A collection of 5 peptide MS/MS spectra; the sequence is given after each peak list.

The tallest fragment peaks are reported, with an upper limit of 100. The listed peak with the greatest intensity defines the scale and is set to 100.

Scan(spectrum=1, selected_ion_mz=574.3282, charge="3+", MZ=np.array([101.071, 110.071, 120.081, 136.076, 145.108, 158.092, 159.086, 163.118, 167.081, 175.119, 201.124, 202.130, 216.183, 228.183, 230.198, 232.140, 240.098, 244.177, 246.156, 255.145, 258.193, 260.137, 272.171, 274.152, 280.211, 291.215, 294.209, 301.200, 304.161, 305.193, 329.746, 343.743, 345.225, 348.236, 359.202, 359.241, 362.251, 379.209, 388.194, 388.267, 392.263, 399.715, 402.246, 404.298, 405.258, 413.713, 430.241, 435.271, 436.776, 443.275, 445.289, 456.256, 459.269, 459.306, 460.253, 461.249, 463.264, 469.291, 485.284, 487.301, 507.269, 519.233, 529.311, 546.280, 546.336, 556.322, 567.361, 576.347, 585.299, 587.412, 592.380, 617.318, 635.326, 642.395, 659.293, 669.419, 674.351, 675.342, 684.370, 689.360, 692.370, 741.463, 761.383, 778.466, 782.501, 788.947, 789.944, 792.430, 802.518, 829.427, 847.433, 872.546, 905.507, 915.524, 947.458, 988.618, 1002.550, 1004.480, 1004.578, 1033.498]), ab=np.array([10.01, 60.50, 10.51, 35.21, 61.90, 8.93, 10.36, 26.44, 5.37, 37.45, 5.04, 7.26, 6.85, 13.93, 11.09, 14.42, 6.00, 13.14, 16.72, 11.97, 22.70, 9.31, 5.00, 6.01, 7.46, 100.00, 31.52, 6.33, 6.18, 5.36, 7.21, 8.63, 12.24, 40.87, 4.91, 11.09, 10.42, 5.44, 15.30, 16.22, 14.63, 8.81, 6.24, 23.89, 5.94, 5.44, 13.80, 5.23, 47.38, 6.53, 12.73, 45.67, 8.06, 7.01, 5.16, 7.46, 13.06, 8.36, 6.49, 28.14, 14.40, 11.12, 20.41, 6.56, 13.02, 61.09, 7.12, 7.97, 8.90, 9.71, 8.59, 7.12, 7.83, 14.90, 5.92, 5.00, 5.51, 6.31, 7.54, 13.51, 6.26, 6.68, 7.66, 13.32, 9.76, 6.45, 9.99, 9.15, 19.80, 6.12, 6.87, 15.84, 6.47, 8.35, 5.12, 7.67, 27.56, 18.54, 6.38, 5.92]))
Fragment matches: 175.119 y1 +R; 272.171 y2 +P; 359.202 y3 +S; 456.256 y4 +P; 585.299 y5 +E; 684.370 y6 +V; 847.433 y7 +Y; 1033.498 y9 +AD; 587.412 b3 +(itraq4)-K(itraq4)VA; 294.209 b3++; 343.743 b4++ +V; 872.546 b6 +AD; 436.776 b6++; 158.092 y1-NH3; 255.145 y2-NH3; 829.427 y7-H2O; 136.076 imm. Y; 145.108 intact tag
Leading candidate: (itraq4)-K(itraq4)VAVADYVEPSPR with an M+2 precursor - confident, 98%
Mods: an iTRAQ 4-plex tag on the N-terminus and an iTRAQ 4-plex tag on K1 | Taxon: Mus musculus

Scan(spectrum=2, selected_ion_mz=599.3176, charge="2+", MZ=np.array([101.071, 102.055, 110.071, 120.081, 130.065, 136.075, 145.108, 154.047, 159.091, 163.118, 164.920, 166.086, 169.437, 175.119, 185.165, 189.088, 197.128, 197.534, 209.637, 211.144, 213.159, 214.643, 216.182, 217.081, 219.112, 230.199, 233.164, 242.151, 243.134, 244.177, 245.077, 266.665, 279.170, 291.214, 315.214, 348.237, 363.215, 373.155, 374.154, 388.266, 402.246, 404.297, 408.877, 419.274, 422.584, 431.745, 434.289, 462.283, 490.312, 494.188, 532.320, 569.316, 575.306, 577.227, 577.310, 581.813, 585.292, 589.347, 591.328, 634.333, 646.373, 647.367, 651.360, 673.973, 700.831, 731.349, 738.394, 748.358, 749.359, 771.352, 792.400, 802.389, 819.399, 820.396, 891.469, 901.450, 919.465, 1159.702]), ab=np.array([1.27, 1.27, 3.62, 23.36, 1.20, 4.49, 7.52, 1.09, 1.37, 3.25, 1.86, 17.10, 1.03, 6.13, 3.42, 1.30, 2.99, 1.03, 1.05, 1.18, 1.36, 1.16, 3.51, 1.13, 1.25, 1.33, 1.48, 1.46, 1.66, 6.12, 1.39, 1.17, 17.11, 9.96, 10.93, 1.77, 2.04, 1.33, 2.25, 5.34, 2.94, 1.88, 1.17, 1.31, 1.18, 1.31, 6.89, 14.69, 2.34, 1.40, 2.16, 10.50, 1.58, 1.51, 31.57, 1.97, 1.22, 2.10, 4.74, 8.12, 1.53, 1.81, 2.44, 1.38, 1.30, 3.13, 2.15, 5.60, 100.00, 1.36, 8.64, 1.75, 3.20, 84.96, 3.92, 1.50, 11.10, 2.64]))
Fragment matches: 166.086 y1 +F; 279.170 y2 +L; 244.177 b1 +(itraq4)-V; 315.214 b2 +A; 462.283 b3 +F; 577.310 b4 +D; 634.333 b5 +G; 749.359 b6 +D; 820.396 b7 +A; 919.465 b8 +V; 731.349 b6-H2O; 802.389 b7-H2O; 901.450 b8-H2O; 216.182 a1; 434.289 a3; 792.400 a7; 891.469 a8; 185.165 VL-CO internal; 213.159 VL internal; 219.112 AF internal; 120.081 imm. F; 145.108 intact tag
Leading candidate: (itraq4)-VAFDGDAVLF - confident, 99%
Mods: an iTRAQ 4-plex tag on the N-terminus

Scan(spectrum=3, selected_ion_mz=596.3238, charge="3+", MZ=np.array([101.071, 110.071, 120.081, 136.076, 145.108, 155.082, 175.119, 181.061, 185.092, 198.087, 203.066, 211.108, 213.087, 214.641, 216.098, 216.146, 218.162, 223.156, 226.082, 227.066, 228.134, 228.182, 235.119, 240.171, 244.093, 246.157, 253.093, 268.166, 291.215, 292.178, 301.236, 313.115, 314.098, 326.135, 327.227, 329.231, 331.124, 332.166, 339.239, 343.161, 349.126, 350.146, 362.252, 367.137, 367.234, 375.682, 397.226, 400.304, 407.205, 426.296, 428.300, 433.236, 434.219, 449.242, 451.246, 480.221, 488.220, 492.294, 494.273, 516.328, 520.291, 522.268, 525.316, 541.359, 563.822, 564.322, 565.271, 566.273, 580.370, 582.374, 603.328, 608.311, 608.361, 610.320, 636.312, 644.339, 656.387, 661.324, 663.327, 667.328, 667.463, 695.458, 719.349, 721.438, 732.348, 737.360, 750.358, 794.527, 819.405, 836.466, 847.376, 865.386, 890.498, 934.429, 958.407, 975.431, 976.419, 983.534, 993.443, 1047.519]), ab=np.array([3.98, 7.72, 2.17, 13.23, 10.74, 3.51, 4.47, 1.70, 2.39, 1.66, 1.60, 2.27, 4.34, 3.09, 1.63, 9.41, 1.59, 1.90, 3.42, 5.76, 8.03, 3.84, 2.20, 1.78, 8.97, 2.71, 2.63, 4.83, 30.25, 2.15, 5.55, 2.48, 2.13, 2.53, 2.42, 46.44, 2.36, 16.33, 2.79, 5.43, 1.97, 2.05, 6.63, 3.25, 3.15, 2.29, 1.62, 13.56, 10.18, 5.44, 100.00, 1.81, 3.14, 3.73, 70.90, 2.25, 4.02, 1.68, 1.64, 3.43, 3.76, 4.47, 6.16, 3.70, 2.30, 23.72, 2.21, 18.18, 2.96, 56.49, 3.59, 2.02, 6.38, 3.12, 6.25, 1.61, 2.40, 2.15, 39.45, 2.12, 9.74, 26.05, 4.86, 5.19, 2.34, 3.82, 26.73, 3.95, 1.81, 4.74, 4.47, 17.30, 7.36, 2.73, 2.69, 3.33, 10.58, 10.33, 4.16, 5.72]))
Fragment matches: 291.215 y1 +K(itraq4); 451.246 y2 +C(cam); 566.273 y3 +D; 663.327 y4 +P; 332.166 y4++; 750.358 y5 +S; 375.682 y5++; 865.386 y6 +N(deam); 993.443 y7 +Q; 216.146 b1 +(itraq4)-A; 329.231 b2 +I; 428.300 b3 +V; 582.374 b5 +PG; 695.458 b6 +I; 794.527 b7 +V; 433.236 y2-H2O; 434.219 y2-NH3; 732.348 y5-H2O; 847.376 y6-H2O; 975.431 y7-H2O; 976.419 y7-NH3; 488.220 y7-H2O++; 301.236 a2; 400.304 a3; 667.463 a6; 155.082 PG internal; 185.092 SP internal; 203.066 N(deam)S internal; 213.087 PD internal; 216.098 QN(deam)-CO internal; 228.134 VQ internal; 244.093 QN(deam) internal; 268.166 PGI internal; 313.115 QN(deam)S-H2O internal; 331.124 QN(deam)S internal; 343.161 VQN(deam) internal; 367.234 IVPG internal; 610.320 PGIVQN(deam) internal; 101.071 imm. Q; 145.108 intact tag
Leading candidate: (itraq4)-AIVPGIVQN(deam)SPDC(cam)K(itraq4) - confident, 99%
Mods: an iTRAQ 4-plex tag on the N-terminus, deamidation on N9, carbamidomethylation on C13 and an iTRAQ 4-plex tag on K14 | Taxon: Mus musculus

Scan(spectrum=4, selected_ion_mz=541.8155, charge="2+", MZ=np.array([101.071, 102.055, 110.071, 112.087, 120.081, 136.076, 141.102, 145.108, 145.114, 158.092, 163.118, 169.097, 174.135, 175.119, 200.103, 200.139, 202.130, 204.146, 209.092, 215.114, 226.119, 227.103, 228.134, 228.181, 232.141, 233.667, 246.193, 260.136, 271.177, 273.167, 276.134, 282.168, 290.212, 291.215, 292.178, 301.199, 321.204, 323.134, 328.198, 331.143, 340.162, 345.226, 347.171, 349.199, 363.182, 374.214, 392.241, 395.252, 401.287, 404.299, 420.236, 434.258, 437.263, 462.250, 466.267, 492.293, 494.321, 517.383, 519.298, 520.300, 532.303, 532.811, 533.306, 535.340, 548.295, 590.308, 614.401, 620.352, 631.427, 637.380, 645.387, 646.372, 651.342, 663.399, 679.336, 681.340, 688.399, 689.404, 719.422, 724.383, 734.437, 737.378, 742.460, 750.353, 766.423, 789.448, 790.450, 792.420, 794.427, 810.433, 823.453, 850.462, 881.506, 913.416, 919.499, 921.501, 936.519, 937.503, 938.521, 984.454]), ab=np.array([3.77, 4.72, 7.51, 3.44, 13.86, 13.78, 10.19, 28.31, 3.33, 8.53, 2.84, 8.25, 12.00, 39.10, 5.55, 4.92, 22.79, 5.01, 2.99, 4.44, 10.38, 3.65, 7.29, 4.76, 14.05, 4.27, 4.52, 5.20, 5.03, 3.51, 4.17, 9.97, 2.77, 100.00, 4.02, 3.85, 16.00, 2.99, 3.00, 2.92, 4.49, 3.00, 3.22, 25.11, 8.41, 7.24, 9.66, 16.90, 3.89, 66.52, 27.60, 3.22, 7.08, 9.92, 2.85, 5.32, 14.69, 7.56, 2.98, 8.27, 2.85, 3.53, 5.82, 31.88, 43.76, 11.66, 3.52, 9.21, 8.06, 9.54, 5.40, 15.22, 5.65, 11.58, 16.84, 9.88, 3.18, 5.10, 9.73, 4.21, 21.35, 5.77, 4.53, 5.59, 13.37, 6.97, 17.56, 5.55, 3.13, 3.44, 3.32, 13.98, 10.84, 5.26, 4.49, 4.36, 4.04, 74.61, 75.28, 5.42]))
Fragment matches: 291.215 y1 +K(itraq4); 404.299 y2 +L; 535.340 y3 +M; 663.399 y4 +Q; 734.437 y5 +A; 881.506 y6 +F; 202.130 b1 +(itraq4)-G; 349.199 b2 +F; 420.236 b3 +A; 548.295 b4 +Q; 679.336 b5 +M; 792.420 b6 +L; 645.387 y4-H2O; 646.372 y4-NH3; 174.135 a1; 321.204 a2; 392.241 a3; 520.300 a4; 651.342 a5; 532.811 precursor-H2O++; 533.306 precursor-NH3++; 331.143 AQM internal; 347.171 FAQ internal; 101.071 imm. Q; 120.081 imm. F; 145.108 intact tag
Leading candidate: (itraq4)-GFAQMLK(itraq4) - confident, 99%
Mods: an iTRAQ 4-plex tag on the N-terminus and an iTRAQ 4-plex tag on K7

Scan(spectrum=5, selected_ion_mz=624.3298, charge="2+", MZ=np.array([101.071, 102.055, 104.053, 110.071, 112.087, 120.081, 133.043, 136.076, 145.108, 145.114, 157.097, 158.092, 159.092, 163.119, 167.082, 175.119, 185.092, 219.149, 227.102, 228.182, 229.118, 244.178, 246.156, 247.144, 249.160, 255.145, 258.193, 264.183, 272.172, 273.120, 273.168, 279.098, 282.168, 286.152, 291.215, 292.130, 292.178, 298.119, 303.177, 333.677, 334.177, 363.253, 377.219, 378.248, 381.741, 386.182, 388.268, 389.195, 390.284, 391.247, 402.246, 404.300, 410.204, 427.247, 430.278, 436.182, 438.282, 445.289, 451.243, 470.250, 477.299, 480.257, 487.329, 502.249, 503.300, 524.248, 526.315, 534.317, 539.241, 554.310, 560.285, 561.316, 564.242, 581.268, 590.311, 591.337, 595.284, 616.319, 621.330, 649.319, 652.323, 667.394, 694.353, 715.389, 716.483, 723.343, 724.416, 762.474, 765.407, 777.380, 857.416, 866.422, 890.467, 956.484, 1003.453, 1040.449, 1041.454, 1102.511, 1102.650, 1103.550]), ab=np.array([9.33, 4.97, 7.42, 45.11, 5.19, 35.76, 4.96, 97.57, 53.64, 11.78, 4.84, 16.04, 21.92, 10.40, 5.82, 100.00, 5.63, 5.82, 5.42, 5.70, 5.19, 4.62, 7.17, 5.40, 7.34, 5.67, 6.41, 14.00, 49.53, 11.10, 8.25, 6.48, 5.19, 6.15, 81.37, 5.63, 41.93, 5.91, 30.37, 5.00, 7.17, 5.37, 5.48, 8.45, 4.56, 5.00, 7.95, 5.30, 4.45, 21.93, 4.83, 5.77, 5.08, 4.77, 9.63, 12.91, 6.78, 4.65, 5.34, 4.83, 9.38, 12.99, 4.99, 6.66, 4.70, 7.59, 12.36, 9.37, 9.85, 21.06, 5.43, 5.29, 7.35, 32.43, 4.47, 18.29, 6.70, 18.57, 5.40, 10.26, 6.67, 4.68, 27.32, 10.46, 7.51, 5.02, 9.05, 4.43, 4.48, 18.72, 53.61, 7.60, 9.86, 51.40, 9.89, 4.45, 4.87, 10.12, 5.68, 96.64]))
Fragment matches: 175.119 y1 +R; 524.248 y4 +AYD; 581.268 y5 +G; 694.353 y6 +L; 857.416 y7 +Y; 956.484 y8 +V; 292.178 b1 +(itraq4)-F; 391.247 b2 +V; 554.310 b3 +Y; 667.394 b4 +L; 724.416 b5 +G; 158.092 y1-NH3; 273.120 y2-NH3; 436.182 y3-NH3; 564.242 y5-NH3; 264.183 a1; 363.253 a2; 526.315 a3; 292.130 GAY internal; 334.177 YLG internal; 112.087 imm. R-NH3; 120.081 imm. F; 136.076 imm. Y; 145.108 intact tag
Leading candidate: (itraq4)-FVYLGAYDR - confident, 99%
Mods: an iTRAQ 4-plex tag on the N-terminus

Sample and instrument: The material is from Mus musculus. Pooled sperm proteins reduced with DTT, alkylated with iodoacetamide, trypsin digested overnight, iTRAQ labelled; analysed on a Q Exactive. Digestion: trypsin. The mass spectrometer used for acquisition was Q Exactive.